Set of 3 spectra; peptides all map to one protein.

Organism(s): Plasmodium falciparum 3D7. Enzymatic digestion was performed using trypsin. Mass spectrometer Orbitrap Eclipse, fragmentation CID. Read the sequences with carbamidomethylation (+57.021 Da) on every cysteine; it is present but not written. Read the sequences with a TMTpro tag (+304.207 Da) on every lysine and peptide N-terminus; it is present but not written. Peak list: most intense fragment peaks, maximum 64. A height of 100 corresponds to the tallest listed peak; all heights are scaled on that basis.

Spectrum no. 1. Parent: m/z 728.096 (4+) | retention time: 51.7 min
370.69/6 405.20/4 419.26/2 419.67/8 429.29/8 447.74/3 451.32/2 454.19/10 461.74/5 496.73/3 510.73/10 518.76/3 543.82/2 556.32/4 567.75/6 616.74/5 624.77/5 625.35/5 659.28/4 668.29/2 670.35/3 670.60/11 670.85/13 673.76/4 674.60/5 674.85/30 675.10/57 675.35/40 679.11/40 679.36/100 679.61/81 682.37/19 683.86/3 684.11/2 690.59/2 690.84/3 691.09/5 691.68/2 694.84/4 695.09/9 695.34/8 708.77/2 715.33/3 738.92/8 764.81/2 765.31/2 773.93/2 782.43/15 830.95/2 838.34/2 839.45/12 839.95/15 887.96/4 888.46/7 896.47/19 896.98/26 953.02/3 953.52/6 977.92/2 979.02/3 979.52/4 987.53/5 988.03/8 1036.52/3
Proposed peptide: NHS[Phospho]DS[Phospho]INNSINYNDIHRK, probability 0.99
Labelled peaks:
- 451.32: y1 +K
- 429.29: y4++ +IHR
- 543.82: y6++ +ND
- 625.35: y7++ +Y
- 682.37: y8++ +N
- 738.92: y9++ +I
- 782.43: y10++ +S
- 839.45: y11++ +N
- 896.47: y12++ +N
- 953.02: y13++ +I
- 1036.52: y14++ +S[Phospho]
- 419.26: b1 +N
- 556.32: b2 +H
- 838.34: b4 +S[Phospho]D
- 419.67: b4++
- 616.74: b7++ +S[Phospho]IN
- 673.76: b8++ +N
- 773.93: y10-NH3++
- 830.95: y11-NH3++
- 887.96: y12-NH3++
- 987.53: y14-H3PO4++
- 370.69: b4-H3PO4++
- 454.19: b5-H3PO4++
- 510.73: b6-H3PO4++
- 567.75: b7-H3PO4++
- 624.77: b8-H3PO4++
- 668.29: b9-H3PO4++
- 708.77: b9-NH3++
- 764.81: b10-H2O++
- 977.92: b14-H3PO4++
- 765.31: b10-H2O++ isotope
- 839.95: y11++ isotope
- 888.46: y12-NH3++ isotope
- 896.98: y12++ isotope
- 953.52: y13++ isotope
- 988.03: y14-H3PO4++ isotope

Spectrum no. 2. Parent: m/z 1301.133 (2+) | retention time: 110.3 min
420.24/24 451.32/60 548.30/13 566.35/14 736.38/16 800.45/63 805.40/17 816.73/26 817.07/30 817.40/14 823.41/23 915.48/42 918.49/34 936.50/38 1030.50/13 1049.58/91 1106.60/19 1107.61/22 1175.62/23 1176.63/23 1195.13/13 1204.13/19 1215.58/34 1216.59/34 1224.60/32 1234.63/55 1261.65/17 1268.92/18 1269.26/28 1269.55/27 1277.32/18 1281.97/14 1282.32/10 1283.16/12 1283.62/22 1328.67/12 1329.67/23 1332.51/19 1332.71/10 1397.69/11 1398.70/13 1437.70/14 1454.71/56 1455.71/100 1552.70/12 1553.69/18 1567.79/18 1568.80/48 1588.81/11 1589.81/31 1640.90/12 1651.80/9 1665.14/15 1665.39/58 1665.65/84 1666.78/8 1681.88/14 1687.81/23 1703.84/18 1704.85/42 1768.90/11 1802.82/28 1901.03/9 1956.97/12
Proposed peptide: DQSTSIIGS[Phospho]LGQDDSFDK, probability 0.99
Labelled peaks:
- 451.32: y1 +K
- 566.35: y2 +D
- 800.45: y4 +SF
- 915.48: y5 +D
- 1030.50: y6 +D
- 1215.58: y8 +GQ
- 1328.67: y9 +L
- 1552.70: y11 +GS[Phospho]
- 420.24: b1 +D
- 548.30: b2 +Q
- 736.38: b4 +ST
- 823.41: b5 +S
- 936.50: b6 +I
- 1049.58: b7 +I
- 1106.60: b8 +G
- 1397.69: y10-H3PO4
- 1454.71: y11-H3PO4
- 1567.79: y12-H3PO4
- 805.40: b5-H2O
- 918.49: b6-H2O
- 1175.62: b9-H3PO4
- 1588.81: b13-H3PO4
- 1703.84: b14-H3PO4
- 1107.61: b8 isotope
- 1176.63: b9-H3PO4 isotope
- 1216.59: y8 isotope
- 1398.70: y10-H3PO4 isotope
- 1553.69: y11 isotope

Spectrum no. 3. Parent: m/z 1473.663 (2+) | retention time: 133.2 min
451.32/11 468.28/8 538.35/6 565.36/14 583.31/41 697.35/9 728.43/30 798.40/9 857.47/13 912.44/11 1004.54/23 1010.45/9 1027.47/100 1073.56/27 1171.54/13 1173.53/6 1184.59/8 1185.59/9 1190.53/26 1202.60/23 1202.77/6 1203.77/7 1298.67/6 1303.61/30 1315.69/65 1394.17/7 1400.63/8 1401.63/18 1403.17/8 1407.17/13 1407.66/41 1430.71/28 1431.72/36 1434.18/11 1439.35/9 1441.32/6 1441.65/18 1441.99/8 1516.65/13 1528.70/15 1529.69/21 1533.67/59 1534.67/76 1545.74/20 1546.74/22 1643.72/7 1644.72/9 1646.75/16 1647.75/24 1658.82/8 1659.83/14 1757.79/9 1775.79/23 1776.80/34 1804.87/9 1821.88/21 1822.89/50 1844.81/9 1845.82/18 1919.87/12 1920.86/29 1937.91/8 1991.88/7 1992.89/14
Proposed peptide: YDNTNDYLDDLES[Phospho]FEYNK, probability 0.99
Labelled peaks:
- 451.32: y1 +K
- 565.36: y2 +N
- 728.43: y3 +Y
- 857.47: y4 +E
- 1004.54: y5 +F
- 1171.54: y6 +S[Phospho]
- 1528.70: y9 +DLE
- 1643.72: y10 +D
- 1919.87: y12 +YL
- 468.28: b1 +Y
- 583.31: b2 +D
- 697.35: b3 +N
- 798.40: b4 +T
- 912.44: b5 +N
- 1027.47: b6 +D
- 1190.53: b7 +Y
- 1303.61: b8 +L
- 1533.67: b10 +DD
- 1646.75: b11 +L
- 1775.79: b12 +E
- 1073.56: y6-H3PO4
- 1202.60: y7-H3PO4
- 1315.69: y8-H3PO4
- 1430.71: y9-H3PO4
- 1545.74: y10-H3PO4
- 1658.82: y11-H3PO4
- 1821.88: y12-H3PO4
- 1400.63: b9-H2O
- 1401.63: b9-NH3
- 1516.65: b10-NH3
- 1757.79: b12-H2O
- 1844.81: b13-H3PO4
- 1991.88: b14-H3PO4
- 1431.72: y9-H3PO4 isotope
- 1529.69: y9 isotope
- 1534.67: b10 isotope
- 1546.74: y10-H3PO4 isotope
- 1644.72: y10 isotope
- 1647.75: b11 isotope
- 1659.83: y11-H3PO4 isotope
- 1776.80: b12 isotope
- 1845.82: b13-H3PO4 isotope
- 1992.89: b14-H3PO4 isotope

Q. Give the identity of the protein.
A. Ubiquitin carboxyl-terminal hydrolase 1, putative (PF3D7_0104300, Q8I296).